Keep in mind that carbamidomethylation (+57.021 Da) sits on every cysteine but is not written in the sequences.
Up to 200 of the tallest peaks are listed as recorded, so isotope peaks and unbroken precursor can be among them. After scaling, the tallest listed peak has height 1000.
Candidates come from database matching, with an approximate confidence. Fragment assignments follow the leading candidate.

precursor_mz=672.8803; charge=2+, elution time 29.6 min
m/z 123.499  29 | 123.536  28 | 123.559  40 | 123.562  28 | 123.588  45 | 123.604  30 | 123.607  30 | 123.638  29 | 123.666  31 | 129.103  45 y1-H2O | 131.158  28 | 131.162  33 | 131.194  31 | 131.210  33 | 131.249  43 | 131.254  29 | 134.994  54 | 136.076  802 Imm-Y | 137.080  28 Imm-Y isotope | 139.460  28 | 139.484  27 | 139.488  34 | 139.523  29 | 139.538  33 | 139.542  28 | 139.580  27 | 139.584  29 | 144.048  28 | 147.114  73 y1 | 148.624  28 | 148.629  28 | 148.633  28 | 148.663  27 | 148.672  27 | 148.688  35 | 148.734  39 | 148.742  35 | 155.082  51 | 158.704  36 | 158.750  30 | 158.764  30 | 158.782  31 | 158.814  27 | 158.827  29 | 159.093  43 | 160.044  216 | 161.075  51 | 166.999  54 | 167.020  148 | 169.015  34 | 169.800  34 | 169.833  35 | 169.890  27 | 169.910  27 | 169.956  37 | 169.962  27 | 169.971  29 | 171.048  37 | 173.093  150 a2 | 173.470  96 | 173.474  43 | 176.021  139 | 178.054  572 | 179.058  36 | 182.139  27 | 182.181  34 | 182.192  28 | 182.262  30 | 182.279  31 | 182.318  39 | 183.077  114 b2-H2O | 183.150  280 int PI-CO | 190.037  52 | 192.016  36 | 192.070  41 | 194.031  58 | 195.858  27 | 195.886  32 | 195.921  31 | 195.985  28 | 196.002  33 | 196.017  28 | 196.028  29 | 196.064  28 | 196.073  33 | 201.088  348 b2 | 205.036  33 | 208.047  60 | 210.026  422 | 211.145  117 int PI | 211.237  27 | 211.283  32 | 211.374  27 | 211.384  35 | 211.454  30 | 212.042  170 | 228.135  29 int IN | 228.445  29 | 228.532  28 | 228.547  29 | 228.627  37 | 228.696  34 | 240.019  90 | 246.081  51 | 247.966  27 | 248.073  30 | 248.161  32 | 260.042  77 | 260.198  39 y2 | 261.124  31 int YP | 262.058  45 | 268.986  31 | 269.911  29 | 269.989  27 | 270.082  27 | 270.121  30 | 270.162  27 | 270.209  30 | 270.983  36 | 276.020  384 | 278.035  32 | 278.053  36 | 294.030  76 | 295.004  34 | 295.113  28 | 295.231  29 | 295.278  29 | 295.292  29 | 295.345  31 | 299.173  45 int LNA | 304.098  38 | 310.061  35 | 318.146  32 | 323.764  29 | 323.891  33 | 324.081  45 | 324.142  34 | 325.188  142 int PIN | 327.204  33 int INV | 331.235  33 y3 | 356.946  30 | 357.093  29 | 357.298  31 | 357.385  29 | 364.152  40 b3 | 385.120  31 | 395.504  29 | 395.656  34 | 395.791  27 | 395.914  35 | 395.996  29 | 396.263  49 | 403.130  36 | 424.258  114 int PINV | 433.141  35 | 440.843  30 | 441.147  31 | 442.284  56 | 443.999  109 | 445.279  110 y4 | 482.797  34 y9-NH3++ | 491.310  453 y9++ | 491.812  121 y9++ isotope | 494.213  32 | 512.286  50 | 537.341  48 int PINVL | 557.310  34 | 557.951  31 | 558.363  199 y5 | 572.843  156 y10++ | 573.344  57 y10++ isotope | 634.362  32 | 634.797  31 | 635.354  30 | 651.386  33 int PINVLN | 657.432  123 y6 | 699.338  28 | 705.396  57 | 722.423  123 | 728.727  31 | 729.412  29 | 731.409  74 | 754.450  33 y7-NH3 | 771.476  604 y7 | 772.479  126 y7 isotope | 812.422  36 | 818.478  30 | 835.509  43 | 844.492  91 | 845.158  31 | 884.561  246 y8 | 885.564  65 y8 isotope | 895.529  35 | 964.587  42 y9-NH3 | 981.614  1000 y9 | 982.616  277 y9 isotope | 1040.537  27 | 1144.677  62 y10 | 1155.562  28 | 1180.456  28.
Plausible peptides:
#1 EAYPINVLNALK	0.99
Elemental formula: C62H101N15O18
Calculated monoisotopic mass: 1343.7449 Da
Precursor mass error: +0.9 ppm
Intensity explained: 45%
Measured neutral mass: 1343.746 Da

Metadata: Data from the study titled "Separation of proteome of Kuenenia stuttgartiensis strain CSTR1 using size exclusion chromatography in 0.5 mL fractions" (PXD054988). Derived from Candidatus Kuenenia stuttgartensis. Recorded for this sample: run type: fraction series; strain: CSTR1; material: cell extract; extract: size exclusion fraction F17 (0.5 mL); fraction: F17. Proteins were digested with trypsin. The instrument was Orbitrap Fusion, and the fragmentation method was HCD.